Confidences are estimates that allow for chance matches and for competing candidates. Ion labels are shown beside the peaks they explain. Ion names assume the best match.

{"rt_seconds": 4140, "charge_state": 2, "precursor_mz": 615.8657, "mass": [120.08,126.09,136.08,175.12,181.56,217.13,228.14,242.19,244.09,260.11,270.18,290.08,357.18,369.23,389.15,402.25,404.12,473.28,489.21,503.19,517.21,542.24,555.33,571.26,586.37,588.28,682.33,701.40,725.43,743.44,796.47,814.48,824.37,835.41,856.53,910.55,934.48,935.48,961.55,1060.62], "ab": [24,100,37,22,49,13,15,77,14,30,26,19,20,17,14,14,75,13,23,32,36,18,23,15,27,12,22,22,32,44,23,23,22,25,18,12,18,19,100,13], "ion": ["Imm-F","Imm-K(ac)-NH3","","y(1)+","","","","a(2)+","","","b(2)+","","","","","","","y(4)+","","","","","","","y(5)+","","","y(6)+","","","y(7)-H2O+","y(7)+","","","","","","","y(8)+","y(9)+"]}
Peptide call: K(ac)VFLDIGLQR
Certainty: 99%
Elemental formula: C57H95N15O15 | Precursor mass error: +3.0 ppm | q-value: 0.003 | Taxon: Saccharomyces cerevisiae | Order not fixed by the main ion series: G7-Q9

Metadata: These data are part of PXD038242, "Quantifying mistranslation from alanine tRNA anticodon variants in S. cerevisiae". Source species: Saccharomyces cerevisiae. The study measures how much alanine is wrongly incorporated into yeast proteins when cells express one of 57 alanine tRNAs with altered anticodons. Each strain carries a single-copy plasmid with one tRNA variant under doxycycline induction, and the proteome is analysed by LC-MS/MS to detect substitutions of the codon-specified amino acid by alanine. Sample conditions: material: cells; medium: medium lacking leucine and uracil. The sample was digested using trypsin. Mass spectrometer: Orbitrap Eclipse. Fragmentation method: HCD.